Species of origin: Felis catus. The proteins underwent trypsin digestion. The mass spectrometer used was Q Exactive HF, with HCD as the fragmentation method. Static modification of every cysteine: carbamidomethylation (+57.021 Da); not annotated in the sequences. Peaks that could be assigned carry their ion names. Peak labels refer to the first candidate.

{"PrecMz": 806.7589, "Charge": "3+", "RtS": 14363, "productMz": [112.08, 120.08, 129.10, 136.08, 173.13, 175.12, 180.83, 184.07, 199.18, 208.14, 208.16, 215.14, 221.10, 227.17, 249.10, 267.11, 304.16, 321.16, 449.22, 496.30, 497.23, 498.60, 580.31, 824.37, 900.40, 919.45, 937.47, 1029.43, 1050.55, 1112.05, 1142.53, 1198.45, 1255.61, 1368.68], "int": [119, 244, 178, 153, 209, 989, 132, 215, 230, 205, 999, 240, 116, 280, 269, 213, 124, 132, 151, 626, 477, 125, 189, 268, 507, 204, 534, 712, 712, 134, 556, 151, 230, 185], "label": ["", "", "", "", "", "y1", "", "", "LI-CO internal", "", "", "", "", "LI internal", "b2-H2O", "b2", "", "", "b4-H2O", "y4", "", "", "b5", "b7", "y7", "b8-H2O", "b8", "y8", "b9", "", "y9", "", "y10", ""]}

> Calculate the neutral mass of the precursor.
By the relation M = (m/z − 1.00728) × 3, M is 2417.255 Da.

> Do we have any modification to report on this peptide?
Negative.

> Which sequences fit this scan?
EHSLIEDLILLLEECDAHIR
Confidence: very strong

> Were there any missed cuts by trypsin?
The peptide contains none.

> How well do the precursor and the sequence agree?
The theoretical value, m/z 806.7493, yields a relative error of +11.9 ppm.

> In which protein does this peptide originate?
[histone H3]-lysine(4) N-trimethyltransferase (SMYD3, A0ABI7WG99), residues 407 to 426.

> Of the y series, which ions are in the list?
y1, y4, y7, y8, y9 and y10.